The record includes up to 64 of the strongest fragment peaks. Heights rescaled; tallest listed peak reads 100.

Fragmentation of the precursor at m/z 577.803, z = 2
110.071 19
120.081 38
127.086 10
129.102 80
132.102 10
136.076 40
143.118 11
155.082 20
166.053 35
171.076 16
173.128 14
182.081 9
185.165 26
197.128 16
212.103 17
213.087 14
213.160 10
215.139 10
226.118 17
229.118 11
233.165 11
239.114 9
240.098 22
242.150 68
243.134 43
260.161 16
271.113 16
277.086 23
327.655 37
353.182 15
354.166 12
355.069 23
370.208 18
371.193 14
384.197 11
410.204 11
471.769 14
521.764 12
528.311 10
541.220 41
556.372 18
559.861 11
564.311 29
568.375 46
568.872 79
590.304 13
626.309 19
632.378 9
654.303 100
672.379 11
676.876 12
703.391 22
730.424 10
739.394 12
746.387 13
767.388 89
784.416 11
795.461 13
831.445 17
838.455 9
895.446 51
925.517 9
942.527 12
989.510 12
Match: HQM[Oxidation]QLLQQL, probability 0.98
Molecular formula: C49H83N15O15S
Explained intensity: 42%
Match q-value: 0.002
Precursor neutral mass: 1153.591 Da
Order not fixed by the main ion series: H1-Q4
Ion assignments:
y1: 132.102
y2: 260.161
b4: 541.220
b4^2: 271.113
b5: 654.303
b5^2: 327.655
b6: 767.388
b6^2: 384.197
b7: 895.446
y2-18: 242.150
y2-17: 243.134
y3-18: 370.208
y3-17: 371.193
b5-64: 590.304
b6-64: 703.391
b7-64: 831.445
a5: 626.309
a6: 739.394
Imm-H: 110.071

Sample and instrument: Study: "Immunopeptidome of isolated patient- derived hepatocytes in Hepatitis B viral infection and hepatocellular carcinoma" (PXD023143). Species sampled: Homo sapiens. Recorded for this sample: extract: HLA-I bound peptides (immunoprecipitation). The peptides were not produced by a protease digestion step. Instrument: Orbitrap Fusion Lumos, HCD.